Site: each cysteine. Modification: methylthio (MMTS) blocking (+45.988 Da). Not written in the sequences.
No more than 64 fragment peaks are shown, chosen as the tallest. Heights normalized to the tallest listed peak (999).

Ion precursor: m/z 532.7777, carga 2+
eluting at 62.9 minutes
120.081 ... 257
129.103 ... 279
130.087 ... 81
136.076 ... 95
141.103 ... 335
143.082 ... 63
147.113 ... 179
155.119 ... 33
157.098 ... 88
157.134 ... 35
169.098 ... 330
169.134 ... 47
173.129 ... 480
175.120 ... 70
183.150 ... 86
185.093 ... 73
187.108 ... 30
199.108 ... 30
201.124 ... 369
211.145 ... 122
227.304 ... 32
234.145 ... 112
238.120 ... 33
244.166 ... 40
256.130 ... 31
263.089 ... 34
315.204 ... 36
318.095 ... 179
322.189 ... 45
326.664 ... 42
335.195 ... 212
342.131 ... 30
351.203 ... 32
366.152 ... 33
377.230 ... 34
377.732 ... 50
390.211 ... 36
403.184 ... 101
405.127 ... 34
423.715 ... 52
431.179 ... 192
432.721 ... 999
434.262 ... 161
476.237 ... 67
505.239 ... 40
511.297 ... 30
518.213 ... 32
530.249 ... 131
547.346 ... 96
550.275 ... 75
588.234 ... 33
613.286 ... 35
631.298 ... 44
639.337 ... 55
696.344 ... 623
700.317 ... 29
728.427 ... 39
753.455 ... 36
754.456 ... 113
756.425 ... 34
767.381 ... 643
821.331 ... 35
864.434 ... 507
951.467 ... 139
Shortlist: {"ISPACIVTSK": "99%"}
PTMs: only the fixed ones; Theoretical neutral mass: 1063.5406 Da; Matched intensity: 78%; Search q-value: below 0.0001; Precursor neutral mass: 1063.541 Da; Order not shown by the fragments: none
Assignments: 129.10 -> y(1)-H2O | 130.09 -> y(1)-NH3 | 141.10 -> PA-CO internal | 147.11 -> y(1) | 157.10 -> SP-CO internal | 169.10 -> PA internal | 173.13 -> a(2) | 185.09 -> SP internal | 201.12 -> b(2) | 234.15 -> y(2) | 238.12 -> SPA-H2O internal | 256.13 -> SPA internal | 263.09 -> CI internal | 318.10 -> PAC internal | 335.20 -> y(3) | 351.20 -> b(4)-H2O | 405.13 -> SPAC internal | 423.72 -> y(8)-H2O^2 | 431.18 -> PACI internal | 432.72 -> y(8)^2 | 434.26 -> y(4) | 476.24 -> y(9)^2 | 518.21 -> b(5) | 530.25 -> PACIV internal | 547.35 -> y(5) | 613.29 -> b(6)-H2O | 631.30 -> b(6) | 696.34 -> y(6) | 767.38 -> y(7) | 864.43 -> y(8) | 951.47 -> y(9)

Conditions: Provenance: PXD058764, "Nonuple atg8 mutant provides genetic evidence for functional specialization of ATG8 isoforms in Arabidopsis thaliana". The analysed material came from Arabidopsis thaliana. Sample conditions: strain: Col-0; material: seedlings, 7-day-old; extract: streptavidin pull-down of biotinylated proteins, on-bead trypsin digest. Enzyme: trypsin. The spectra come from Orbitrap Exploris 480, and fragmentation was by HCD.